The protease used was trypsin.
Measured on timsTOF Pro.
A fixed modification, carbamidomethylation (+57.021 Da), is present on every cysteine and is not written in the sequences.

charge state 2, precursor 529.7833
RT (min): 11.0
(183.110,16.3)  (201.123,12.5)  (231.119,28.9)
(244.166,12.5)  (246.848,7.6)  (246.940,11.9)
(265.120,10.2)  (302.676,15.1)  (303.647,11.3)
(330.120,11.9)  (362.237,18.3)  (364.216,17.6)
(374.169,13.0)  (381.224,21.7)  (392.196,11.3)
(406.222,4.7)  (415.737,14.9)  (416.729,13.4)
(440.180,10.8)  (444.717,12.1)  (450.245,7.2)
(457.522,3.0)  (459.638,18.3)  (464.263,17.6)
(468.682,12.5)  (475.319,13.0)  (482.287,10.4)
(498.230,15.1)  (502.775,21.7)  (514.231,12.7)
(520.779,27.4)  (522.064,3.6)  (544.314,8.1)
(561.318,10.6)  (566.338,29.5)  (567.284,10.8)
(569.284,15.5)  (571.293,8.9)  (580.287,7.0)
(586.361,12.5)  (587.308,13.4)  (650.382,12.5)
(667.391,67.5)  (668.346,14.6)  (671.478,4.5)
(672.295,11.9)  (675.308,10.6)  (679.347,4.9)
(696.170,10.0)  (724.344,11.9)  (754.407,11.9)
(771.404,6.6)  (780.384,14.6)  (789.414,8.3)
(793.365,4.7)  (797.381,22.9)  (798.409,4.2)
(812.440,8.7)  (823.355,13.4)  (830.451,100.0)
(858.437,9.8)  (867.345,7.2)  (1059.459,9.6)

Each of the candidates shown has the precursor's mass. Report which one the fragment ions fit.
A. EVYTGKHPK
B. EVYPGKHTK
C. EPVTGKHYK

Answer A: EVYTGKHPK.

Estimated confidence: 0.99
Ion assignments: 201.123 [a2] | 244.166 [y2] | 374.169 [b3-H2O] | 381.224 [y3] | 520.779 [parent-H2O(2+)] | 566.338 [y5] | 667.391 [y6] | 797.381 [b7-H2O] | 812.440 [y7-H2O] | 830.451 [y7]